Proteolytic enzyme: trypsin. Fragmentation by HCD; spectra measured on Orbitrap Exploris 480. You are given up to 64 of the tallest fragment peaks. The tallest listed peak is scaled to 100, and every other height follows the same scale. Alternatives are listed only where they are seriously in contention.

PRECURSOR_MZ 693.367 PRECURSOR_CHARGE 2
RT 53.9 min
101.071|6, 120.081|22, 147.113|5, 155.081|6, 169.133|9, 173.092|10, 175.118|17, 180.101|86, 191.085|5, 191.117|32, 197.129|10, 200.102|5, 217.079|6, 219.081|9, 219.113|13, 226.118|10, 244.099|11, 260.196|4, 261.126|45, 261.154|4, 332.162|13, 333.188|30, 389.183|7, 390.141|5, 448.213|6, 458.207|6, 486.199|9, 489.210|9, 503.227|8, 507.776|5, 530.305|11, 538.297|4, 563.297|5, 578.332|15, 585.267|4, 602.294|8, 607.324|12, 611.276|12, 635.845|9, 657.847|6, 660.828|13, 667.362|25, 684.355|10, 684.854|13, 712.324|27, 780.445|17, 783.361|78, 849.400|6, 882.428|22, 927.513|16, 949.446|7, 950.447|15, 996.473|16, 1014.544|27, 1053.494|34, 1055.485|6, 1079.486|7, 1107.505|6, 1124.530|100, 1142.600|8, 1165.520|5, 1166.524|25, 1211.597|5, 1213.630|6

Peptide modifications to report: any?
Nope.

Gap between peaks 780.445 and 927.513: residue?
Spacing 147.068 -> phenylalanine (F), residue mass 147.068.

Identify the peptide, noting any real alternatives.
ATAQSFLHNQIR (99%)

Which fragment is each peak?
101.071,imm Q
120.081,imm F
155.081,b2-18
173.092,b2
175.118,y1
226.118,b3-18
507.776,y8^2
530.305,y4
563.297,y9-17^2
607.324,y10^2
657.847,y11^2
667.362,y5
684.355,precursor-18^2
684.854,precursor-17^2
780.445,y6
927.513,y7
1014.544,y8
1142.600,y9
1213.630,y10
Likely co-fragmented peptide: IM(+15.99)AGNVATYDGTR/2 at m/z 692.83, with b2 261.126, b3 332.162, y3 333.188, b4 389.183, y4 448.213, b5 503.227, b6 602.294, y5 611.276, y6 712.324, y7 783.361, y8 882.428, y9 996.473, y10 1053.494, y11 1124.530